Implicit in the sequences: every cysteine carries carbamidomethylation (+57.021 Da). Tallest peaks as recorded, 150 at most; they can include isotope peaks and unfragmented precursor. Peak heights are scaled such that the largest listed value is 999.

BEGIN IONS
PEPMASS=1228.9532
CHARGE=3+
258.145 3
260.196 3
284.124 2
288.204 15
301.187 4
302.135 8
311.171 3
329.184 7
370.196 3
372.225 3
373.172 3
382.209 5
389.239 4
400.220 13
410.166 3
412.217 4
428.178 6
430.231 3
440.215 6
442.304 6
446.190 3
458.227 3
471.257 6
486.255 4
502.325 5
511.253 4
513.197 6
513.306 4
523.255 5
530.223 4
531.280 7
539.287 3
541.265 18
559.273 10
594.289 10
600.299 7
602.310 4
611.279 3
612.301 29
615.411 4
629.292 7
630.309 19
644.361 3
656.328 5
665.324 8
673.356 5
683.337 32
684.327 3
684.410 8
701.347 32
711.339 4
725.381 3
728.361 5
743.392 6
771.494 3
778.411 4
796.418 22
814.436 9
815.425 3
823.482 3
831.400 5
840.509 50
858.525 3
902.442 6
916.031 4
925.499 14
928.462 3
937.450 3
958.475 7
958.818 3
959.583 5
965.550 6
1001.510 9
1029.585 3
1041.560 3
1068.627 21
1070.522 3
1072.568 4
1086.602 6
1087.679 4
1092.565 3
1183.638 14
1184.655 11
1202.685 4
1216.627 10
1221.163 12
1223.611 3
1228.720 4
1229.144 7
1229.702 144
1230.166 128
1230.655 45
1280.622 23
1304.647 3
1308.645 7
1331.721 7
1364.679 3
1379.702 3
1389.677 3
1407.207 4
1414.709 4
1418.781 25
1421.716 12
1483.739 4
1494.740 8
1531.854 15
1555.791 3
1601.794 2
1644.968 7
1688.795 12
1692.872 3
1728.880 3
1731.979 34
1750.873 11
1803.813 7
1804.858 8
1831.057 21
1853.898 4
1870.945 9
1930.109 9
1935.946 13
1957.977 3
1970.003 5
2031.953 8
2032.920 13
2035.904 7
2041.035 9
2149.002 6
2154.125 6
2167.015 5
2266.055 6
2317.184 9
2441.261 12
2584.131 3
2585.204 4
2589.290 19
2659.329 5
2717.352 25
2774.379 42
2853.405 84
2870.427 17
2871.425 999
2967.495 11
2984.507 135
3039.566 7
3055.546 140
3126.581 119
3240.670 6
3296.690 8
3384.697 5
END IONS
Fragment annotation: y(2) +LR at 288.20 | y(6) at 684.41 | y(7) +R at 840.51 | y(10) +DID at 1183.64 | y(18) at 1970.00 | y(19) +A at 2041.04 | y(20) +L at 2154.13 | y(21) +Y at 2317.18 | y(24) +GSQ at 2589.29 | y(26) +GA at 2717.35 | y(27) +G at 2774.38 | y(28) +P at 2871.43 | y(29) +L at 2984.51 | y(30) +A at 3055.55 | y(31) +A at 3126.58 | y(33) +GL at 3296.69 | b(3) +TEA at 302.14 | b(5) +SG at 446.19 | b(6) +L at 559.27 | b(7) +A at 630.31 | b(8) +A at 701.35 | b(9) +L at 814.44 | y(3)-NH3 at 400.22 | y(4)-NH3 at 471.26 | y(7)-NH3 at 823.48 | y(17)-NH3 at 1853.90 | y(28)-H2O at 2853.41 | y(29)-NH3 at 2967.50 | b(3)-H2O at 284.12 | b(5)-H2O at 428.18 | b(6)-H2O at 541.27 | b(7)-H2O at 612.30 | b(8)-H2O at 683.34 | b(9)-H2O at 796.42 | a(6) at 531.28 | a(8) at 673.36 | internal-SGL at 258.15 | internal-ASGL at 329.18
First choice: TEASGLAALPGGAGSQYLAVSQSAAQDDIDRPVAELR (confidence 0.90)
Intensity explained: 65%
Backbone bonds with an ion: 18 of 36
Protein: 15-cis-phytoene desaturase (pds2, A0ABY3YW43)
Position in protein: 365-401

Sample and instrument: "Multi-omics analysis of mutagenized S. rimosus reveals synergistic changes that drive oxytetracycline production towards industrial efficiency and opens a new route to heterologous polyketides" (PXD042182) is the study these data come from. The origin of the sample is Streptomyces rimosus subsp. rimosus. Experimental condition: material: cells. Digestion enzyme: trypsin. Which instrument? Q Exactive HF. Charge deconvolution was applied to those fragments whose charge was readable.